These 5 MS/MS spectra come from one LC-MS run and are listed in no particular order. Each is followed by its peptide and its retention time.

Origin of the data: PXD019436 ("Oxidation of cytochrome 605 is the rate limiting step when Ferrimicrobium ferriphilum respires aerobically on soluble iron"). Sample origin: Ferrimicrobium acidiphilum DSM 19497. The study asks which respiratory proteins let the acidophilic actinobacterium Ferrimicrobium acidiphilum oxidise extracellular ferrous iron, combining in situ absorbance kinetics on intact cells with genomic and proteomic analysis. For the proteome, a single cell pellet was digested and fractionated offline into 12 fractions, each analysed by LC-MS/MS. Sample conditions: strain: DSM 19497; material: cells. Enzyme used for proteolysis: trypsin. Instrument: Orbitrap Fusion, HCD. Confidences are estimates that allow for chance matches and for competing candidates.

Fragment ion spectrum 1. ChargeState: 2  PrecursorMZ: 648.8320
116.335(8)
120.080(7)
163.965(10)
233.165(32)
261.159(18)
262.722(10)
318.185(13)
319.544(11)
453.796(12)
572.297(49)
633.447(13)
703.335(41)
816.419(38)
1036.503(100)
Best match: LFGYLMPNWR
How sure: 0.99
Peak labels: 120.080 -> F immonium, 233.165 -> a2, 261.159 -> b2, 318.185 -> b3, 572.297 -> y4, 703.335 -> y5, 816.419 -> y6, 1036.503 -> y8
Retention time: 41.4 min

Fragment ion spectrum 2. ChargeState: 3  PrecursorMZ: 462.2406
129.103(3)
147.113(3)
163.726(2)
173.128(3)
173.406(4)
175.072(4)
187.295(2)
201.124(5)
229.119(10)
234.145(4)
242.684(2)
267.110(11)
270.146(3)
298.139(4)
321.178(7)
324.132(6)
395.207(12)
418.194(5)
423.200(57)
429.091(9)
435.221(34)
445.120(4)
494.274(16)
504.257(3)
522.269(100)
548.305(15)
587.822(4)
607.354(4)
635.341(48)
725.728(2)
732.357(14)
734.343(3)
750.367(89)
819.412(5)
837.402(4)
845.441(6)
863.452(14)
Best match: HEGVVIDSINSSK
How sure: 0.99
Peak labels: 129.103 -> y1-H2O, 147.113 -> y1, 173.128 -> internal-SI-CO, 175.072 -> internal-SS, 201.124 -> internal-SI, 229.119 -> internal-ID, 234.145 -> y2, 267.110 -> b2, 321.178 -> y3, 324.132 -> b3, 395.207 -> a4, 418.194 -> y4-NH3, 423.200 -> b4, 435.221 -> y4, 494.274 -> a5, 504.257 -> b5-H2O, 522.269 -> b5, 548.305 -> y5, 607.354 -> a6, 635.341 -> b6, 732.357 -> b7-H2O, 750.367 -> b7, 819.412 -> b8-H2O, 837.402 -> b8, 845.441 -> y8-H2O, 863.452 -> y8
Retention time: 23.4 min

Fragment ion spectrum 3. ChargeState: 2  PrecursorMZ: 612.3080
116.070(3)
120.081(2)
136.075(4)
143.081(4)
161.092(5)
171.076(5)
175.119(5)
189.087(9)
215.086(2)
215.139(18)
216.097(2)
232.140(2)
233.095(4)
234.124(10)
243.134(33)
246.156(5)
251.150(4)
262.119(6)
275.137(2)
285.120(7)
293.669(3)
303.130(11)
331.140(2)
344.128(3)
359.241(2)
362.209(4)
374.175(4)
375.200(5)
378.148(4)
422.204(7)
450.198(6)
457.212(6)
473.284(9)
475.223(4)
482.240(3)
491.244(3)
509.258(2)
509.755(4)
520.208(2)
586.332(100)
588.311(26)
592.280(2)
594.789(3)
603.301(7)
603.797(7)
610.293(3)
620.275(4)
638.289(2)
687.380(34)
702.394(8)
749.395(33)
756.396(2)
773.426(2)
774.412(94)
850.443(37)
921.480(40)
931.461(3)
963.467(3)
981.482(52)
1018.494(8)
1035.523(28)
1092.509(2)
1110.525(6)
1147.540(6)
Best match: LEMTYPASVGR
How sure: 0.99
Peak labels: 136.075 -> Y immonium, 175.119 -> y1, 215.086 -> internal-MT-H2O, 215.139 -> a2, 232.140 -> y2, 233.095 -> internal-MT, 243.134 -> b2, 293.669 -> y6++, 374.175 -> b3, 375.200 -> y7++, 457.212 -> b4-H2O, 475.223 -> b4, 482.240 -> y9-H2O++, 491.244 -> y9++, 586.332 -> y6, 603.301 -> prec-H2O++, 603.797 -> prec-NH3++, 610.293 -> a5, 620.275 -> b5-H2O, 638.289 -> b5, 749.395 -> y7, 850.443 -> y8, 963.467 -> y9-H2O, 981.482 -> y9, 1092.509 -> y10-H2O, 1110.525 -> y10
Retention time: 28.2 min

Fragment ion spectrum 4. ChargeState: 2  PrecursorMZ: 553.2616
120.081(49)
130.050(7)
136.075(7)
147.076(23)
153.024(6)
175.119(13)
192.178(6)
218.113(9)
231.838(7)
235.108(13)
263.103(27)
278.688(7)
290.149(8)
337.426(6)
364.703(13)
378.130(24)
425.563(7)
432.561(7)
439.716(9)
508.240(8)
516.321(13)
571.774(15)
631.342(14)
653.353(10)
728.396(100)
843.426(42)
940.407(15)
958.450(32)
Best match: FDDPDLLDR
How sure: 0.99
Peak labels: 120.081 -> F immonium, 175.119 -> y1, 235.108 -> a2, 263.103 -> b2, 290.149 -> y2, 364.703 -> y6++, 378.130 -> b3, 516.321 -> y4, 631.342 -> y5, 728.396 -> y6, 843.426 -> y7, 958.450 -> y8
Retention time: 32.4 min

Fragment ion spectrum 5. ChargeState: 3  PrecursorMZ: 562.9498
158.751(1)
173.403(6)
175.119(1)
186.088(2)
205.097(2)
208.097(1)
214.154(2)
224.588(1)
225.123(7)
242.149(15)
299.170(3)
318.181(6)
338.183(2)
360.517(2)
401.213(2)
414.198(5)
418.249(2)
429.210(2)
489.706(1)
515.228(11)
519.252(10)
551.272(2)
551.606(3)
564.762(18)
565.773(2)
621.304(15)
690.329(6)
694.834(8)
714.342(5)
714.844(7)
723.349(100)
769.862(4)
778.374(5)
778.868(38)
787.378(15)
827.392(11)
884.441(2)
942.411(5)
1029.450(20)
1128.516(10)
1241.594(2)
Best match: IQGFIVSDHQSHYR
How sure: 0.99
Peak labels: 175.119 -> y1, 186.088 -> internal-QG, 205.097 -> internal-GF, 214.154 -> a2, 225.123 -> b2-NH3, 242.149 -> b2, 299.170 -> b3, 318.181 -> internal-GFI, 338.183 -> y2, 414.198 -> y6++, 429.210 -> b4-NH3, 515.228 -> y8++, 564.762 -> y9++, 621.304 -> y10++, 690.329 -> y5, 694.834 -> y11++, 714.342 -> y12-H2O++, 714.844 -> y12-NH3++, 723.349 -> y12++, 778.374 -> y13-H2O++, 778.868 -> y13-NH3++, 787.378 -> y13++, 827.392 -> y6, 942.411 -> y7, 1029.450 -> y8, 1128.516 -> y9, 1241.594 -> y10
Retention time: 22.6 min